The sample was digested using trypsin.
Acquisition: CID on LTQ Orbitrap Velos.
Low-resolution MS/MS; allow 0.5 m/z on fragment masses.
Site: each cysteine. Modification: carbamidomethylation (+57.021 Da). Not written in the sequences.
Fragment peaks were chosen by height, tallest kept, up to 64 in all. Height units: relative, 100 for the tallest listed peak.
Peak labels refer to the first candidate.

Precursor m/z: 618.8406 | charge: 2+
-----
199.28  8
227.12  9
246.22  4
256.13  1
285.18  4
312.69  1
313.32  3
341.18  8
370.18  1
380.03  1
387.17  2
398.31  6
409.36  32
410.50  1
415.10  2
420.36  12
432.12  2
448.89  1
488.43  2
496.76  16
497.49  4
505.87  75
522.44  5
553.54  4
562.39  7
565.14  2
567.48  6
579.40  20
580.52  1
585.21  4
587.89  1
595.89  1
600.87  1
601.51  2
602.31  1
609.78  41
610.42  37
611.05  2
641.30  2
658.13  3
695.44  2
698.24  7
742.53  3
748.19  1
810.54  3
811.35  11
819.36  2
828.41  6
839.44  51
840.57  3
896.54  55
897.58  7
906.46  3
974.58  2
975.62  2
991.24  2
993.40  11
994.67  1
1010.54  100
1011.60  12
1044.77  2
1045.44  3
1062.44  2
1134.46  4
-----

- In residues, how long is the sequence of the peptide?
  Length: 11 residues.

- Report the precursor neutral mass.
  The calculation (m/z − 1.00728) × 2 returns 1235.667 Da.

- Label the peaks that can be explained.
  246.22 is y2 +AR, 409.36 is y3 +Y, 522.44 is y4 +I, 579.40 is y5 +G, 742.53 is y6 +Y, 839.44 is y7 +P, 420.36 is y7++, 896.54 is y8 +G, 1010.54 is y9 +N, 505.87 is y9++, 227.12 is b2 +LI, 341.18 is b3 +N, 398.31 is b4 +G, 828.41 is b8, 1062.44 is b10 +YA, 993.40 is y9-NH3, 641.30 is b6-NH3, 810.54 is b8-H2O, 811.35 is b8-NH3, 1045.44 is b10-NH3, 199.28 is a2, 313.32 is a3, 609.78 is prec-H2O++, 410.50 is y3 13C, 580.52 is y5 13C, 840.57 is y7 13C, 897.58 is y8 13C, 1011.60 is y9 13C

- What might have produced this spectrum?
  LINGPYGIYAR, secure, 99%

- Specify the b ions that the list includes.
  b2, b3, b4, b8 and b10.

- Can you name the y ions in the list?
  y2, y3, y4, y5, y6, y7, y8 and y9.